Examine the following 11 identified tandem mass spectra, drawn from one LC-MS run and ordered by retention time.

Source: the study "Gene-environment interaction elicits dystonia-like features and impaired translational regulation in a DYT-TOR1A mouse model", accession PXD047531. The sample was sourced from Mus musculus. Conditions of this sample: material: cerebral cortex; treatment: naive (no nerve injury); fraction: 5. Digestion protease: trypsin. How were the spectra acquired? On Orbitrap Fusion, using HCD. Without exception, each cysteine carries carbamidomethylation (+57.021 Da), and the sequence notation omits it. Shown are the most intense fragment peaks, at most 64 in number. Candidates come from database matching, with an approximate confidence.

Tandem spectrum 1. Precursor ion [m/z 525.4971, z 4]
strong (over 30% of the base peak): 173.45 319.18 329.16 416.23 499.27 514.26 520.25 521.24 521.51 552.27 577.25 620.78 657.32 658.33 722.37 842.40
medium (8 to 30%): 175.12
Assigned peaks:
  175.12 y1+
  520.25 y6+
  657.32 y7+
  329.16 y7++
  842.40 y9+
  577.25 y12++
  620.78 y13++
  552.27 b6+
  722.37 b8+
  521.24 p-NH3++++
Match: GRHGSGLGHSSSHGQHGSGSGR (prob. 0.90)

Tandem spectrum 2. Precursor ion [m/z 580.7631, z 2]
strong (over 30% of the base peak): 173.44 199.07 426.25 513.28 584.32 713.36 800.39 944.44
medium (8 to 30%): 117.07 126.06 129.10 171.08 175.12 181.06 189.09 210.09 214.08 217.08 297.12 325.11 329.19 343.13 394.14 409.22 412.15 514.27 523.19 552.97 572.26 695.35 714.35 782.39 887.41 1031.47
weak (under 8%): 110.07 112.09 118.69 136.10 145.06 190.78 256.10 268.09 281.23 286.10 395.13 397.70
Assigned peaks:
  175.12 y1+
  329.19 y3+
  426.25 y4+
  513.28 y5+
  584.32 y6+
  713.36 y7+
  800.39 y8+
  887.41 y9+
  944.44 y10+
  1031.47 y11+
  217.08 b2+
  409.22 y4-NH3+
  695.35 y7-H2O+
  782.39 y8-H2O+
  199.07 b2-H2O+
  256.10 b3-H2O+
  343.13 b4-H2O+
  189.09 a2+
  117.07 SG-CO internal
  145.06 SG internal
  112.09 immonium R-NH3
Match: ESGSSEASPGPR (prob. 0.99)

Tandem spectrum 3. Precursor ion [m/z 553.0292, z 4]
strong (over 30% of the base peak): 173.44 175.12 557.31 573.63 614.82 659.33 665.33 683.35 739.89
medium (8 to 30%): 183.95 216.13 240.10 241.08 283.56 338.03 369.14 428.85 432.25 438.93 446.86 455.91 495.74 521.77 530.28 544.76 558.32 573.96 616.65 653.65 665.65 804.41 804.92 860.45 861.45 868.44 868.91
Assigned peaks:
  175.12 y1+
  432.25 y3+
  557.31 y9++
  614.82 y10++
  683.35 y11++
  455.91 y11+++
  739.89 y12++
  804.41 y13++
  868.44 y14++
  665.33 y16+++
  216.13 b2+
  804.92 y13++ isotope
Match: SKEEQELHDIHSTRSKER (prob. 0.99)

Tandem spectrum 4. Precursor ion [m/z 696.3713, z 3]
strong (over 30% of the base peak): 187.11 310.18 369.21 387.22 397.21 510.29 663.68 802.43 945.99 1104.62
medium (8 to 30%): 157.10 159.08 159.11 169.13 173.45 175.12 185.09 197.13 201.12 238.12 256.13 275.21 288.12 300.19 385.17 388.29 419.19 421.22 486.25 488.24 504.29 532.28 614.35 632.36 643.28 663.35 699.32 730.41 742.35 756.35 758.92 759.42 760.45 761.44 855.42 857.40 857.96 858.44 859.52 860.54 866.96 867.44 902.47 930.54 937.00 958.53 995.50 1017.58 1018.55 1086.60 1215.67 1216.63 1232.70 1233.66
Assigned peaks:
  275.21 y2+
  388.29 y3+
  632.36 y5+
  760.45 y6+
  859.52 y7+
  1017.58 y9+
  1104.62 y10+
  730.41 y14++
  758.92 y15++
  802.43 y16++
  866.96 y17++
  902.47 y18++
  945.99 y19++
  663.35 y20+++
  197.13 b2+
  855.42 b10+
  614.35 y5-H2O+
  1215.67 y11-NH3+
  857.96 y17-H2O++
  858.44 y17-NH3++
  169.13 a2+
  238.12 PSA-H2O internal
  256.13 PSA internal
  288.12 SAE internal
  385.17 PSAE internal
  486.25 KEDL internal
  663.68 y20+++ isotope
  759.42 y15++ isotope
Match: VPSAESGGGLQSSAVKEDLKK (prob. 0.99)

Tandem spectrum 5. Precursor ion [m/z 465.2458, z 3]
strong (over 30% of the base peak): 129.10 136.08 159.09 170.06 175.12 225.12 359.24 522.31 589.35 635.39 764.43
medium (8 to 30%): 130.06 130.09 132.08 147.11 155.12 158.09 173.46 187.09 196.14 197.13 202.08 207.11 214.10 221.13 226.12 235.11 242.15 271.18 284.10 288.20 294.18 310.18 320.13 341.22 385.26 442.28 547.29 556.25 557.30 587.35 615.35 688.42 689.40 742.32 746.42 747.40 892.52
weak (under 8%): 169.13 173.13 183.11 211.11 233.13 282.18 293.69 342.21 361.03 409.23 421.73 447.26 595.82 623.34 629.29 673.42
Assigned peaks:
  175.12 y1+
  288.20 y2+
  359.24 y3+
  522.31 y4+
  635.39 y5+
  764.43 y6+
  892.52 y7+
  158.09 y1-NH3+
  271.18 y2-NH3+
  342.21 y3-NH3+
  746.42 y6-H2O+
  747.40 y6-NH3+
  595.82 y10-NH3++
  284.10 b2-NH3+
  742.32 b6-NH3+
  202.08 NS internal
  207.11 YA-CO internal
  235.11 YA internal
  136.08 immonium Y
  159.09 immonium W
Match: WNSNKELYALR (prob. 0.99)

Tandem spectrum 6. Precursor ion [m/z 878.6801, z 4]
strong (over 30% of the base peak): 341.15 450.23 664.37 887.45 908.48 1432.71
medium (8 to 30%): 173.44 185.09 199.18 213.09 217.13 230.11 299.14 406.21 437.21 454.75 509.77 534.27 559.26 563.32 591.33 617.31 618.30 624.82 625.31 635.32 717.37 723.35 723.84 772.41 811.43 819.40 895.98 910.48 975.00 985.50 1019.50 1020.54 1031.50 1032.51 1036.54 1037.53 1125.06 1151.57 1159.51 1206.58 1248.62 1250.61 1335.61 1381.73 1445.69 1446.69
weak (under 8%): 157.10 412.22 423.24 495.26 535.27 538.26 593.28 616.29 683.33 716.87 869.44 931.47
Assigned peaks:
  450.23 y4+
  563.32 y5+
  664.37 y6+
  811.43 y7+
  908.48 y8+
  454.75 y8++
  1036.54 y9+
  1151.57 y10+
  1248.62 y11+
  624.82 y11++
  1432.71 y13+
  716.87 y13++
  985.50 y18++
  887.45 b8+
  1445.69 b13+
  723.35 b13++
  1019.50 y9-NH3+
  509.77 y9-H2O++
  616.29 y11-NH3++
  869.44 b8-H2O+
  1031.50 b19-H2O++
  157.10 PS-CO internal
  185.09 PS internal
  213.09 DP internal
  230.11 QT internal
  299.14 PSN internal
  341.15 PDQ internal
  406.21 PPPN internal
  412.22 PSNL internal
  437.21 PPNQ internal
  534.27 PPPNQ internal
  538.26 PPNQT internal
  635.32 PPPNQT internal
  1446.69 b13+ isotope
Match: AKDKESLDPSNLM[Oxidation]PPPNQTPSPDQPFTLSTSR (prob. 0.90)

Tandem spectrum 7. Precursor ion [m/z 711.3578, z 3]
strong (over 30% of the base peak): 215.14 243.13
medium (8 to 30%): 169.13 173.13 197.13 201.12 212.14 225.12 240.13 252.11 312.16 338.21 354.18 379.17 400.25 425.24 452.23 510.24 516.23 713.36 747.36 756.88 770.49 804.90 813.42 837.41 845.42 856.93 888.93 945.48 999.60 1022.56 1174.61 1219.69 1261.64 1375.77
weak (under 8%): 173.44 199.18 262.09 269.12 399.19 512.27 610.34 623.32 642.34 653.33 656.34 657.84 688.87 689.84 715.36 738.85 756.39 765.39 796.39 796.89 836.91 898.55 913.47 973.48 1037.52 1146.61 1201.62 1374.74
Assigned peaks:
  379.17 y3+
  516.23 y4+
  689.84 y11++
  747.36 y12++
  796.89 y13++
  845.42 y14++
  888.93 y15++
  945.48 y16++
  243.13 b2+
  201.12 y2-CH4SO+
  452.23 y4-CH4SO+
  973.48 y8-CH4SO+
  657.84 y11-CH4SO++
  715.36 y12-CH4SO++
  738.85 y12-NH3++
  813.42 y14-CH4SO++
  836.91 y14-NH3++
  856.93 y15-CH4SO++
  913.47 y16-CH4SO++
  225.12 b2-H2O+
  338.21 b3-H2O+
  425.24 b4-H2O+
  215.14 a2+
  312.16 PVD internal
  837.41 y14-NH3++ isotope
Match: EILSPVDIIDRNNHHNM[Oxidation]V (prob. 0.90)

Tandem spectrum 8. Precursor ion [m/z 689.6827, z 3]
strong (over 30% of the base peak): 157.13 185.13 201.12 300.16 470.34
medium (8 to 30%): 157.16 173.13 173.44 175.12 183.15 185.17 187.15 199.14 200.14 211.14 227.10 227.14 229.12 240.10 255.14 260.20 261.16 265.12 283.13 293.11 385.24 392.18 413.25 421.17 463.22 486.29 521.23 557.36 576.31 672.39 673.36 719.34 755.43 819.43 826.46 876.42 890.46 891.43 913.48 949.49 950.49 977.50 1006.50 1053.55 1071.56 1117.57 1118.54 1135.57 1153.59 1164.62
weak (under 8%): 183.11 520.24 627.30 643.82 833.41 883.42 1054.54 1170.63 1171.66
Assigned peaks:
  260.20 y2+
  187.15 y3++
  470.34 y4+
  557.36 y5+
  672.39 y6+
  819.43 y7+
  890.46 y8+
  977.50 y9+
  1135.57 y11+
  185.13 b2+
  300.16 b3+
  576.31 b5+
  833.41 b7+
  755.43 y7-CH4SO+
  1117.57 y11-H2O+
  1118.54 y11-NH3+
  157.13 a2+
  183.15 PL-CO internal
  201.12 ID-CO internal
  211.14 PL internal
  229.12 ID internal
  265.12 YE-CO internal
  293.11 YE internal
  392.18 DIY internal
  421.17 YEQ internal
  520.24 YEQV internal
  521.23 DIYE internal
Match: AIDIYEQVGTSAM[Oxidation]DSPLLK (prob. 0.99)

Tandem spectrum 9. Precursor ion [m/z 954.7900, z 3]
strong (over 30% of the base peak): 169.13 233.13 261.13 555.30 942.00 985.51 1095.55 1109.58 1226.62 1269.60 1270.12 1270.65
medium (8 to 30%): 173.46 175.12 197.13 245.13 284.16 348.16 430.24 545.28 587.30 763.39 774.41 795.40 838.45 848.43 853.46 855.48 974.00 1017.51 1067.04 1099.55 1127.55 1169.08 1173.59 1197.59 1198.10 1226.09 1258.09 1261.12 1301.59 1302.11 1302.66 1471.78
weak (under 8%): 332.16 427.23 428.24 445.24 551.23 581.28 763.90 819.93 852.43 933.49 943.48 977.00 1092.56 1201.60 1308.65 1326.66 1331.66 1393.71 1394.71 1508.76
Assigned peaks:
  175.12 y1+
  430.24 y4+
  855.48 y8+
  428.24 y8++
  1173.59 y11+
  587.30 y11++
  795.40 y15++
  974.00 y18++
  1017.51 y19++
  1127.55 y21++
  1258.09 y24++
  261.13 b2+
  348.16 b3+
  838.45 y8-NH3+
  1099.55 y10-NH3+
  1109.58 y11-CH4SO+
  555.30 y11-CH4SO++
  763.39 y15-CH4SO++
  942.00 y18-CH4SO++
  985.51 y19-CH4SO++
  1095.55 y21-CH4SO++
  197.13 b2-CH4SO+
  284.16 b3-CH4SO+
  545.28 b6-CH4SO+
  233.13 a2+
  332.16 SPF internal
  445.24 SPFL internal
Match: M[Oxidation]LSGGFGYSPFLSITDGNM[Oxidation]PATRPASR (prob. 0.90)

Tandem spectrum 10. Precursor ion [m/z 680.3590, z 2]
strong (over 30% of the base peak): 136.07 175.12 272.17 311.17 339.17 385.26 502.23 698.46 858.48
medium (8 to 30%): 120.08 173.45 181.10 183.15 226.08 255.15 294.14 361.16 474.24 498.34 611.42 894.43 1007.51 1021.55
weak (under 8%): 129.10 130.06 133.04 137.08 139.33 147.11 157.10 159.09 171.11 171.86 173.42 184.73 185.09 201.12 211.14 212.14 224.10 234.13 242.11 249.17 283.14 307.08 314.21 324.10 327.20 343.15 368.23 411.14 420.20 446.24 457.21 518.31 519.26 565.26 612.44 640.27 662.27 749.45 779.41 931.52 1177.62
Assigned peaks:
  175.12 y1+
  272.17 y2+
  385.26 y3+
  498.34 y4+
  611.42 y5+
  698.46 y6+
  858.48 y7+
  1021.55 y8+
  226.08 b2+
  339.17 b3+
  502.23 b4+
  255.15 y2-NH3+
  368.23 y3-NH3+
  311.17 a3+
  474.24 a4+
  183.15 IP-CO internal
  201.12 SL internal
  211.14 IP internal
  314.21 SLI internal
  324.10 YC internal
  343.15 CSL-H2O internal
  361.16 CSL internal
  411.14 YCS internal
  133.04 immonium C(cam)
  136.07 immonium Y
  137.08 immonium Y isotope
Match: [Gln->pyro-Glu]-QNIYCSLIIPR (prob. 0.99)

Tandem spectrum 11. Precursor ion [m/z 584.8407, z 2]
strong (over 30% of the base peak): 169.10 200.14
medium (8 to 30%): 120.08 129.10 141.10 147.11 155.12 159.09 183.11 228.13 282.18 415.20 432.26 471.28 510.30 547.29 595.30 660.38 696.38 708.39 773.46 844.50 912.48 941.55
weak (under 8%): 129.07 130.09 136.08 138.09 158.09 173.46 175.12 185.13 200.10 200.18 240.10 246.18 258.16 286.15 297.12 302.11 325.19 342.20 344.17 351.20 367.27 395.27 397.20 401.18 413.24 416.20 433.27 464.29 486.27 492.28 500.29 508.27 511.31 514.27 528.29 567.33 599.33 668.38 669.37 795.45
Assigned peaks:
  147.11 y1+
  246.18 y2+
  432.26 y3+
  547.29 y4+
  660.38 y5+
  773.46 y6+
  844.50 y7+
  941.55 y8+
  471.28 y8++
  228.13 b2+
  325.19 b3+
  129.10 y1-H2O+
  130.09 y1-NH3+
  492.28 b5-NH3+
  200.14 a2+
  141.10 PA-CO internal
  169.10 PA internal
  185.13 AI internal
  282.18 LPA internal
  302.11 DW internal
  342.20 ILD internal
  395.27 LPAI internal
  401.18 DWV internal
  413.24 AILD internal
  415.20 LDW internal
  510.30 PAILD internal
  514.27 LDWV internal
  696.38 PAILDW internal
  159.09 immonium W
Match: NLPAILDWVK (prob. 0.99)